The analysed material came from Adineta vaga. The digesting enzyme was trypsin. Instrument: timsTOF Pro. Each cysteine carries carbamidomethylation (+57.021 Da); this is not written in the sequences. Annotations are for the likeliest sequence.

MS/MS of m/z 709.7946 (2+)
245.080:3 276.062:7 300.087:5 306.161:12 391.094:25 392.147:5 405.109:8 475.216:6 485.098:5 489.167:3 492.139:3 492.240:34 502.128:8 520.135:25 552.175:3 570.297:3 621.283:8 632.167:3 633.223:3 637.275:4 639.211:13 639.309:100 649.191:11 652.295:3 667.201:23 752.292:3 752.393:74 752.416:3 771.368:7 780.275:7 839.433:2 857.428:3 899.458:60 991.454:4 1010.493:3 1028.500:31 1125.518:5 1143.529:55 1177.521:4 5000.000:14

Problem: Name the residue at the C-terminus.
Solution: Arginine (R).

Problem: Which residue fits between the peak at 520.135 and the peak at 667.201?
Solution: For a gap of 147.066, the match is phenylalanine (F), with residue mass 147.068.

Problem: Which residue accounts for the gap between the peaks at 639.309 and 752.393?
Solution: The two peaks differ by 113.084; this matches leucine or isoleucine (L/I), residue mass 113.084.

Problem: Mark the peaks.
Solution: 306.161 is y2, 492.240 is y3, 639.309 is y4, 752.393 is y5, 899.458 is y6, 1028.500 is y7, 1143.529 is y8, 652.295 is y9++, 276.062 is b2, 391.094 is b3, 520.135 is b4, 667.201 is b5, 780.275 is b6, 475.216 is y3-NH3, 1010.493 is y7-H2O, 1125.518 is y8-H2O, 502.128 is b4-H2O, 649.191 is b5-H2O, 492.139 is a4, 639.211 is a5, 752.292 is a6, 392.147 is internal DEF, 405.109 is internal CDE, 552.175 is internal CDEF

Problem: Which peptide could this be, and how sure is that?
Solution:
#1 DCDEFIFWMR 99%

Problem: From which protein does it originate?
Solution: Spectrin alpha chain (EDS130_LOCUS7387, A0A813WB21, Adineta ricciae), residues 165 to 174 (not unique: other genes encoding it, 8).

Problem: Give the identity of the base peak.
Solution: m/z 639.309 is due to y4, that is, the last 4 residues (FWMR), charge 1+.

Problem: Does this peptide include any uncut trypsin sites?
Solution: Zero missed sites.

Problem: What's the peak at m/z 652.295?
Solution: The peak at m/z 652.295 comes from y9++, that is, the last 9 residues (CDEFIFWMR), charge 2+.